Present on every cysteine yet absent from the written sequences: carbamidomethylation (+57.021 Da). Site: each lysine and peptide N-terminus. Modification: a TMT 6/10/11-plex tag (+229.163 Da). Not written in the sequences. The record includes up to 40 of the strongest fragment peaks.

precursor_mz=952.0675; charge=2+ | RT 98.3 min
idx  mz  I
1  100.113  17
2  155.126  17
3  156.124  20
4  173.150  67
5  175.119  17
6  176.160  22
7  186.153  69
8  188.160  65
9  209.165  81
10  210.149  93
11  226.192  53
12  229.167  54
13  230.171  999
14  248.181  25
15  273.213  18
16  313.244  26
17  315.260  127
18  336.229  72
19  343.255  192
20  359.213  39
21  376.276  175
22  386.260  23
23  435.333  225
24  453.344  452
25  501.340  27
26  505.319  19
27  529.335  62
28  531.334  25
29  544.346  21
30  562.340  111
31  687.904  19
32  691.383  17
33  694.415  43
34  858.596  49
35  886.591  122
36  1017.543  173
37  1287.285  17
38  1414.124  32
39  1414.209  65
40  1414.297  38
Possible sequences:
- LWKPTQEGEK	confident
Chemical formula: C79[13C]12H146N17[15N]3O23
Error: +1.1 ppm
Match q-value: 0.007
Observed mass: 1902.120 Da
Fragment ions: intact tag (230.17), b1 (343.26), y1 (376.28), y7 (1017.54), a1 (315.26), b3 (886.59), y3 (562.34), b2 (529.34), a3 (858.60), a2 (501.34), y8(2+) (687.90), y2 (505.32), y4 (691.38)

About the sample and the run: The sample analysed here came from Emiliania huxleyi. The proteins were cleaved with trypsin. Instrument and fragmentation method: Q Exactive HF, HCD.